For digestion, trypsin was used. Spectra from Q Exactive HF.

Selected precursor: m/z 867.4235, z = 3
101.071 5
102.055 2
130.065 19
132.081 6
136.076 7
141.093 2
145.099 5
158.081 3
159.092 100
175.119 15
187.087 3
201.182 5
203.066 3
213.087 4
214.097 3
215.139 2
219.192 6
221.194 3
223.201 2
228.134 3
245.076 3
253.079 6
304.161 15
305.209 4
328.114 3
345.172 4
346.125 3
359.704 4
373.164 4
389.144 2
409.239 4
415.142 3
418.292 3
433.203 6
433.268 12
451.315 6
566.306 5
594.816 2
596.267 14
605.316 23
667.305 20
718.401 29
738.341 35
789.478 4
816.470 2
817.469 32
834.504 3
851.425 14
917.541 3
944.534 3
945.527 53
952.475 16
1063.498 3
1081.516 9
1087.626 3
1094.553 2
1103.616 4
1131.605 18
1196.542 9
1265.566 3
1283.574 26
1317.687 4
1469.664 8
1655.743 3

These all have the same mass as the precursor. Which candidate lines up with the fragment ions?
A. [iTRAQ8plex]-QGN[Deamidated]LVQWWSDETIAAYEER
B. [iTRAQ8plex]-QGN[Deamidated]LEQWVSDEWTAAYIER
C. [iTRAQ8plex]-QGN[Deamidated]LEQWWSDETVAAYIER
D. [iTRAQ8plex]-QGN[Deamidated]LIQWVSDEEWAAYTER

Pick A, [iTRAQ8plex]-QGN[Deamidated]LVQWWSDETIAAYEER. Matches among the b and y ions: 20 for A, 5 for B, 5 for C and 5 for D.

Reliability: 0.95
Assigned peaks:
ion	m/z
Imm-Q	101.071
Imm-E	102.055
Imm-Y	136.076
Imm-W	159.092
y1+	175.119
internal-SD	203.066
internal-TI	215.139
internal-VQ	228.134
internal-DE	245.076
y2+	304.161
internal-DET-H2O	328.114
internal-WW-CO	345.172
internal-DET	346.125
internal-WW	373.164
internal-WSD	389.144
y3+	433.203
b1+	433.268
y4+	596.267
b3+	605.316
y5+	667.305
b4+	718.401
y6+	738.341
a5+	789.478
b5+	817.469
y7+	851.425
a6+	917.541
b6+	945.527
y8+	952.475
y9-H2O+	1063.498
y9+	1081.516
a7+	1103.616
b7+	1131.605
y10+	1196.542
y11-H2O+	1265.566
y11+	1283.574
b8+	1317.687
y12+	1469.664
y13+	1655.743